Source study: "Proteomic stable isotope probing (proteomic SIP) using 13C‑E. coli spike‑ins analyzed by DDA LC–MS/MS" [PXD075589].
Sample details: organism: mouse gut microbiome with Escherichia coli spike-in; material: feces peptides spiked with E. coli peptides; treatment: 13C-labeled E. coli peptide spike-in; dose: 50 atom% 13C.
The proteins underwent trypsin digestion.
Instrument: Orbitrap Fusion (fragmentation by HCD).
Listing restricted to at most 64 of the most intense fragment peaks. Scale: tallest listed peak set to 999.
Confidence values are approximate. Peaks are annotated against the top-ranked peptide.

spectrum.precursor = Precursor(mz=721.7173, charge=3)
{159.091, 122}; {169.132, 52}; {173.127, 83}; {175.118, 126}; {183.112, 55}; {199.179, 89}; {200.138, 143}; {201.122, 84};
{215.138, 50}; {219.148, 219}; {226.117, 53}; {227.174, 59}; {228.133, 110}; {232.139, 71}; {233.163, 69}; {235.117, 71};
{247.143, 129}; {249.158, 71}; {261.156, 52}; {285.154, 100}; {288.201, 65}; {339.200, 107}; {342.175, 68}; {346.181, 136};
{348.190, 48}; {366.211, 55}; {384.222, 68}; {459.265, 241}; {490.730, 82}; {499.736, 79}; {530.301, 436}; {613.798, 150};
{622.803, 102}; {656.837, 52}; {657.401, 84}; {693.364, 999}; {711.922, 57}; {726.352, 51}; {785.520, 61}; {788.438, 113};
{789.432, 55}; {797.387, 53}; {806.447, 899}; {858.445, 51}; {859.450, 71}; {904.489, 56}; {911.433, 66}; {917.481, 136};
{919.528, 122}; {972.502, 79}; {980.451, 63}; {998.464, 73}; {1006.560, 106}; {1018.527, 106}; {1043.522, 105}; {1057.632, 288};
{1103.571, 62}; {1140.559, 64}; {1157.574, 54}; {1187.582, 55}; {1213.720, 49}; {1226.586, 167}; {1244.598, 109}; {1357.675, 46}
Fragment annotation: 173.127 int. SI-CO, 175.118 y1, 183.112 int. SI-H2O, 199.179 int. II-CO, 200.138 int. LN-CO, 201.122 int. SI, 215.138 int. TL, 219.148 a2, 227.174 int. II, 228.133 int. LN, 232.139 y2, 235.117 int. PH, 247.143 b2, 285.154 int. LNG, 346.181 y3, 348.190 int. IYA, 459.265 y4, 530.301 y5, 613.798 b11-H2O++, 622.803 b11++, 693.364 y6, 726.352 int. PHYTLN, 806.447 y7, 858.445 b7, 919.528 y8, 1006.560 y9, 1043.522 b9, 1103.571 y10-NH3, 1157.574 b10, 1226.586 b11-H2O, 1244.598 b11, 1357.675 b12
Possible peptides:
  FVPHYTLNANSIIYALNGR (confidence 99%)
PTMs: none
Elemental formula: C100H151N27O27
Precursor mass error: +1.3 ppm
Bonds covered: 12 of 18
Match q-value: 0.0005
Neutral mass: 2162.130 Da
Termini: one end was not made by the enzyme